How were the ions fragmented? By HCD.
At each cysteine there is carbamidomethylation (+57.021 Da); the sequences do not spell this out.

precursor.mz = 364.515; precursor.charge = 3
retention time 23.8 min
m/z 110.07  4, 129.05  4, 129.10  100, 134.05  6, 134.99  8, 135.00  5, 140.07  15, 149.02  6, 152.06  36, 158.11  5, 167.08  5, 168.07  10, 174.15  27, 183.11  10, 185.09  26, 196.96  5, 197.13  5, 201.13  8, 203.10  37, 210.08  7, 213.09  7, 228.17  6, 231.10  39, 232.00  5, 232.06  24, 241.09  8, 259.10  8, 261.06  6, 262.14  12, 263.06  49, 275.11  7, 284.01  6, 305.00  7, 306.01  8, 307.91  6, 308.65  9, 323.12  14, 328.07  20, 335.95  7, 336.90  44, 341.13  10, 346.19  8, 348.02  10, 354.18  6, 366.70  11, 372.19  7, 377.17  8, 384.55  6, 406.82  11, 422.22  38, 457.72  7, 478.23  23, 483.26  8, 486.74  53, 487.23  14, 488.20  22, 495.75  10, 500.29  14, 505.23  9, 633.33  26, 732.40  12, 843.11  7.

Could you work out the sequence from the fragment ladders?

Given a precursor m/z of 364.515 and a charge of 3+, the neutral mass equals 1090.523 Da.

The y series is read from the C-terminus and starts from water plus a proton (19.018):
y1 134.05: +115.03 = D
y2 262.14: +128.09 = K
y3 377.17: +115.03 = D
y4 505.23: +128.06 = Q
y5 633.33: +128.10 = K
y6 732.40: +99.07 = V
Subtract the last y ion from the whole peptide (MH+): 359.13 = an unread stretch

Partial sequence: (359.13 Da)VKQDKD.

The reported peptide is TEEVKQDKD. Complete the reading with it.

359.13 = TEE (calculated 359.133)
Its calculated mass is 1090.514 Da, and the precursor gives 1090.523.

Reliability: 99%
Annotation:
134.05 → y1
262.14 → y2
377.17 → y3
505.23 → y4
633.33 → y5
732.40 → y6
366.70 → y6 2+
495.75 → y8 2+
231.10 → b2
488.20 → y4-NH3
308.65 → y5-NH3 2+
422.22 → y7-H2O 2+
486.74 → y8-H2O 2+
487.23 → y8-NH3 2+
213.09 → b2-H2O
203.10 → a2
372.19 → internal-KQD
500.29 → internal-KQDK